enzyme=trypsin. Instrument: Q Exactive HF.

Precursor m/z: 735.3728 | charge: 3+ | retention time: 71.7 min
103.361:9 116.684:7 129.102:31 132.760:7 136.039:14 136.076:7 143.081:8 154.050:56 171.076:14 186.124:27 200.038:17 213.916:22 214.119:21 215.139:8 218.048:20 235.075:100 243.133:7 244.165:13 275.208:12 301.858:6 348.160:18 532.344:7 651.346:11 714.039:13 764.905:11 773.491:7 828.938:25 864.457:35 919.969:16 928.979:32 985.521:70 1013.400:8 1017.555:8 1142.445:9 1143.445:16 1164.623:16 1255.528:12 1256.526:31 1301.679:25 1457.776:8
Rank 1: SM[+15.9949]IEAGAAGVHFEDQLASVKK
Probability: 99%
Could also be: n/a
Mods: oxidation on M2 | Intensity explained: 61% | Cleavages seen: 12 of 20 | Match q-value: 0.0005 | Precursor neutral mass: 2203.097 Da | Stretches of unproven order: S1-M2, G6-A7, G9-V10, E13-D14, Q15-L16, A17-V19
Peak assignments: y(1)-H2O = 129.102, internal-AA = 143.081, b(2)-CH4SO = 171.076, internal-IE-CO = 215.139, b(2) = 235.075, internal-IE = 243.133, y(2) = 275.208, b(3) = 348.160, y(5) = 532.344, y(11)++ = 651.346, precursor-CH4SO+++ = 714.039, y(14)++ = 764.905, y(7) = 773.491, y(16)++ = 828.938, y(17)++ = 864.457, y(18)-H2O++ = 919.969, y(18)++ = 928.979, y(19)++ = 985.521, y(9) = 1017.555, y(10) = 1164.623, y(11) = 1301.679, y(13) = 1457.776